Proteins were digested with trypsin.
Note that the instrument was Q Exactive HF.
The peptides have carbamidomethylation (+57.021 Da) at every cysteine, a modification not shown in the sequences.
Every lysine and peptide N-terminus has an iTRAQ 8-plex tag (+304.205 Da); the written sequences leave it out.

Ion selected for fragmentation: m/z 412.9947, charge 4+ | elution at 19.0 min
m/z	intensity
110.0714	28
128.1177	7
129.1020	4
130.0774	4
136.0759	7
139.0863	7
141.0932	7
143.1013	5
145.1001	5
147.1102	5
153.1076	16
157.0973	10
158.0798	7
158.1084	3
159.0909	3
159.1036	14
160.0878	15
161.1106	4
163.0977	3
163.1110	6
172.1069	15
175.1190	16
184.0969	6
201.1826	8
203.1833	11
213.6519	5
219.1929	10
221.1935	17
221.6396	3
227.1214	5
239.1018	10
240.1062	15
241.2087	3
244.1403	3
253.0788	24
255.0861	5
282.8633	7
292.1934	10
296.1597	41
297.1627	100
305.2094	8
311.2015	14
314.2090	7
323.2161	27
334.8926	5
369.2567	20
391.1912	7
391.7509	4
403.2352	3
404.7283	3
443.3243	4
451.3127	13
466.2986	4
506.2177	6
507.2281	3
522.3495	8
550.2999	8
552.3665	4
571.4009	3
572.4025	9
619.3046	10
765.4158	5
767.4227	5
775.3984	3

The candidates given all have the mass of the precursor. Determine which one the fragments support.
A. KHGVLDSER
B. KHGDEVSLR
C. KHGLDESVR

A (KHGVLDSER). Matched b and y ion counts: 9 for A, 6 for B and 6 for C.

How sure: 0.99
Matched peaks: 110.0714: immonium H | 175.1190: y1 | 292.1934: b2^3+ | 305.2094: intact tag | 311.2015: b3^3+ | 369.2567: b1^2+ | 391.1912: y3 | 466.2986: b3^2+ | 506.2177: y4 | 619.3046: y5 | 775.3984: y7